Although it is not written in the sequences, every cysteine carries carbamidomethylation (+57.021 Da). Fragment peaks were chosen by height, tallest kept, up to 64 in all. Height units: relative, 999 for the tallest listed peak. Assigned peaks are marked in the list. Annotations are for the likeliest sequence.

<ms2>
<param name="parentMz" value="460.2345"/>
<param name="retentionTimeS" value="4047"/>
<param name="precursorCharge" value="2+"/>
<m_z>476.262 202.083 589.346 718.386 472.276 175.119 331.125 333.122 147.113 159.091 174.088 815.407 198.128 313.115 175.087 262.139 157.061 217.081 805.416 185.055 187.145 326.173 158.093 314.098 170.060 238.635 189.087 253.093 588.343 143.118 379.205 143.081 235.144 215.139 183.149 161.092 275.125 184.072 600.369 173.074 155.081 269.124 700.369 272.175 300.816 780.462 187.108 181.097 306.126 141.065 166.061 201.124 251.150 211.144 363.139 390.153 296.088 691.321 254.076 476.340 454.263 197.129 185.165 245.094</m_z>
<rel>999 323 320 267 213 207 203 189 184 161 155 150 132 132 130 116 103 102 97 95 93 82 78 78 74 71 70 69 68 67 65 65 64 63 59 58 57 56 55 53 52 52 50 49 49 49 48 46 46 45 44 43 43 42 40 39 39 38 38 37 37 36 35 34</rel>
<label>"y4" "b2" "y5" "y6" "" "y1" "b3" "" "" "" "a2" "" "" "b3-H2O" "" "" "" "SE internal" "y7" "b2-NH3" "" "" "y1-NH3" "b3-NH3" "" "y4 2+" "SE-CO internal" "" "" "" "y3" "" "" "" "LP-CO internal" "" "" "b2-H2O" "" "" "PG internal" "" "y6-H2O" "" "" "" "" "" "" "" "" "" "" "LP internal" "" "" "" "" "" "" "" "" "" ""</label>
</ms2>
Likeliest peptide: NSELPGFR
How sure: 99%
Error: -1.6 ppm
Cleavages seen: 6 of 7
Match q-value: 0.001
Measured neutral mass: 918.454 Da

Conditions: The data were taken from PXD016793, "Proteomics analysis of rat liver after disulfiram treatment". Sampled organism(s): Rattus norvegicus. The sample: strain: Sprague-Dawley; material: liver; treatment: none (standard diet alone); dose: 0 mg/kg body weight; medium: standard diet; time: 12 weeks. Digest: trypsin. Acquired on Q Exactive with HCD.